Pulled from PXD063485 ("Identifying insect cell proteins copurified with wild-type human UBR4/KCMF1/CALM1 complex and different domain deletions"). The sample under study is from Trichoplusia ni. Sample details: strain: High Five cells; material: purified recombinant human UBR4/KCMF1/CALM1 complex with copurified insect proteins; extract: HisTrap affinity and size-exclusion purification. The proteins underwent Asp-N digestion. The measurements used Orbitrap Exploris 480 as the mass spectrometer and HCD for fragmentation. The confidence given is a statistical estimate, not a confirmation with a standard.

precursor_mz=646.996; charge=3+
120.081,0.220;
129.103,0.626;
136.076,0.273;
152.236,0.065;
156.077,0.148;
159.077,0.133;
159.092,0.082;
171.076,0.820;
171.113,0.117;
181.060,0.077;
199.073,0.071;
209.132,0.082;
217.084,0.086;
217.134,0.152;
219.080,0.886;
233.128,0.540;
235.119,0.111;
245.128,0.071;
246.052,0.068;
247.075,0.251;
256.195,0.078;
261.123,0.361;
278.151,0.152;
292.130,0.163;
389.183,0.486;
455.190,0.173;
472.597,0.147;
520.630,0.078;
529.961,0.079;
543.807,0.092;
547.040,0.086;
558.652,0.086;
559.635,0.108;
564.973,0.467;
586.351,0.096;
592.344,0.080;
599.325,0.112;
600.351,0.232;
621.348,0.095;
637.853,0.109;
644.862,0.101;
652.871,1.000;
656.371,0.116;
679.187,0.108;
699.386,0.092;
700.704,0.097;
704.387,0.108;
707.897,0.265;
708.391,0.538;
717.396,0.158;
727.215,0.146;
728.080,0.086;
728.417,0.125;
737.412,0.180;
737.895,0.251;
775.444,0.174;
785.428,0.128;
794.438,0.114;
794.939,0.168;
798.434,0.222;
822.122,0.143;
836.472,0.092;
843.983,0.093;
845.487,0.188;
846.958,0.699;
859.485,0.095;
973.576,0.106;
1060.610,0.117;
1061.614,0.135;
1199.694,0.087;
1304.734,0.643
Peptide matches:
  DMPYQPFSKGDRLGKIS - probable
Molecular formula: C86H135N23O26S | Theoretical neutral mass: 1937.9669 Da | Matched intensity: 44% | Backbone bonds with an ion: 6 of 16 | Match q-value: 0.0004 | Measured neutral mass: 1937.966 Da | Order not fixed by the main ion series: D1-M2, Y4-Q5, P6-F7, G10-S17
Peak labels:
  120.081 immonium F
  136.076 immonium Y
  219.080 a2
  247.075 b2
  389.183 internal PYQ
  564.973 y15^3
  652.871 y12^2
  707.897 y13-18^2
  708.391 y13-17^2
  798.434 y14^2
  845.487 y8
  846.958 y15^2
  973.576 y9
  1060.610 y10
  1061.614 y10 13C
  1304.734 y12